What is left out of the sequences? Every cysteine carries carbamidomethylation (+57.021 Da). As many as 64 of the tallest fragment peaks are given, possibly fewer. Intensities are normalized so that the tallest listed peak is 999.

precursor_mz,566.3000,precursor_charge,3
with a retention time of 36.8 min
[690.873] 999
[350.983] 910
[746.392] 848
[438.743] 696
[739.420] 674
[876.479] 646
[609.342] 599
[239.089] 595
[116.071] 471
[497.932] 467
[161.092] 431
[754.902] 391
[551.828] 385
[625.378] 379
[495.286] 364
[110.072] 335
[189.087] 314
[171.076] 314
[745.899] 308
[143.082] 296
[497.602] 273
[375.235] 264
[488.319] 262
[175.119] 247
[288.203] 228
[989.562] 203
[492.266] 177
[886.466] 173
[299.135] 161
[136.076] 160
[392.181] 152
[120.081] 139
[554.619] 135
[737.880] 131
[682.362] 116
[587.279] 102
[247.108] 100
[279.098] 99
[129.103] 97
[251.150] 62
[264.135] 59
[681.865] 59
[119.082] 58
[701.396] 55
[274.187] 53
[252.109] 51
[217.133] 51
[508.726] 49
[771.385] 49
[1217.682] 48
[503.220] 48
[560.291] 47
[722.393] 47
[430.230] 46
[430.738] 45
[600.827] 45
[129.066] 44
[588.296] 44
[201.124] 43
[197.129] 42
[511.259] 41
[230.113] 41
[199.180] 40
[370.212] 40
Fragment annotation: {"y(11) 2+": 690.873, "y(12)-NH3 2+": 746.392, "y(7) 2+": 438.743, "y(6)": 739.420, "y(7)": 876.479, "y(10) 2+": 609.342, "a(2)": 161.092, "y(12) 2+": 754.902, "y(9) 2+": 551.828, "y(5)": 625.378, "y(8) 2+": 495.286, "Imm-H": 110.072, "b(2)": 189.087, "b(2)-H2O": 171.076, "y(12)-H2O 2+": 745.899, "y(3)": 375.235, "y(4)": 488.319, "y(1)": 175.119, "y(8)": 989.562, "b(3)-H2O": 299.135, "Imm-Y": 136.076, "int. YDL": 392.181, "y(11)-NH3 2+": 682.362, "int. YD": 279.098, "int. LH": 251.150, "y(11)-H2O 2+": 681.865, "y(2)": 274.187, "int. HN": 252.109, "y(10)": 1217.682, "precursor-H2O 3+": 560.291, "y(6)-NH3": 722.393, "y(7)-NH3 2+": 430.230, "y(10)-NH3 2+": 600.827, "int. TV": 201.124, "int. TQ": 230.113, "y(6) 2+": 370.212}
Ranking: {"STQYDLLHNHLTVR": "confident"}
Molecular formula: C74H117N23O23 | Intensity explained: 67% | Bond coverage: 12 of 13

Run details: Sample origin: Homo sapiens. The experiment used HCD for fragmentation.